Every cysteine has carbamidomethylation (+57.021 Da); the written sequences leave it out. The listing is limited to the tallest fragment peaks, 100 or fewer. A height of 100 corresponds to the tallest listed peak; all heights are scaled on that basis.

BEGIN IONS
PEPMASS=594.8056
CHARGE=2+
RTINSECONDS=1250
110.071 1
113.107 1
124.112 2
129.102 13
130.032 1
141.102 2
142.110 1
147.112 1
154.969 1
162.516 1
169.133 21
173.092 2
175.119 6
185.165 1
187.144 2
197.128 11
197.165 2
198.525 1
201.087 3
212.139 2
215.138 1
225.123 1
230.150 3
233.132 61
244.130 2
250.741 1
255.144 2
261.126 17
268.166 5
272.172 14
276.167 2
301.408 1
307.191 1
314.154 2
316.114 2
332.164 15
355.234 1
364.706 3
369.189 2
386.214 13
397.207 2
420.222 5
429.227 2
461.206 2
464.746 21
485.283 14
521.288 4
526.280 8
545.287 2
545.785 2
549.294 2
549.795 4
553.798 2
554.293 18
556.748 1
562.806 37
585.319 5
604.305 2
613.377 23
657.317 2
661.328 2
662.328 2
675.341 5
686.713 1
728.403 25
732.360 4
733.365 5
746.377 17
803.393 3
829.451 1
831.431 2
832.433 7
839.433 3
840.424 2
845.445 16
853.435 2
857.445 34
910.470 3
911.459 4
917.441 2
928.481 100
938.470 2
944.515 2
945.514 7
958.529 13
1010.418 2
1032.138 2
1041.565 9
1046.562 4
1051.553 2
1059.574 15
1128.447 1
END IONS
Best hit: M[Oxidation]IAEDKVNPR
Certainty: 0.99
Runners-up: nothing close
Modifications: oxidation on M1; Theoretical neutral mass: 1187.5969 Da; Bond coverage: 9 of 9; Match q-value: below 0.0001; Source protein: TPR repeat-containing protein (Fjoh_0488, A5FMN9); Order not fixed by the main ion series: none
Fragment annotation: int AE-CO 173.092; y1 175.119; b2-CH4SO 197.128; int AE 201.087; a2 233.132; int DK 244.130; y2-NH3 255.144; b2 261.126; b3-CH4SO 268.166; y2 272.172; y5^2+ 307.191; b3-H2O 314.154; int AED 316.114; b3 332.164; y6^2+ 364.706; y3-NH3 369.189; y3 386.214; b4-CH4SO 397.207; y7-H2O^2+ 420.222; y7^2+ 429.227; b4 461.206; y8^2+ 464.746; y4 485.283; y9^2+ 521.288; precursor-CH4SO^2+ 562.806; y5 613.377; y6 728.403; b7 803.393; y7-H2O 839.433; y7-NH3 840.424; b8-CH4SO 853.435; y7 857.445; y8-H2O 910.470; y8-NH3 911.459; b8 917.441; y8 928.481; y9 1041.565

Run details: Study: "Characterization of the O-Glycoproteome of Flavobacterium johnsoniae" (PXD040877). In terms of species, the sample is from Flavobacterium johnsoniae UW101. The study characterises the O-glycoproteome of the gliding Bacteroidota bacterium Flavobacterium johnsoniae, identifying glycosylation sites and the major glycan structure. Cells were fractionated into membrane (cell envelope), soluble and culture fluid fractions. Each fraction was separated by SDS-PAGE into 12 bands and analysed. The sample: strain: UW101; extract: SDS-PAGE gel bands, trypsin digest. The proteins were cleaved with trypsin. Spectra from Orbitrap Fusion Lumos.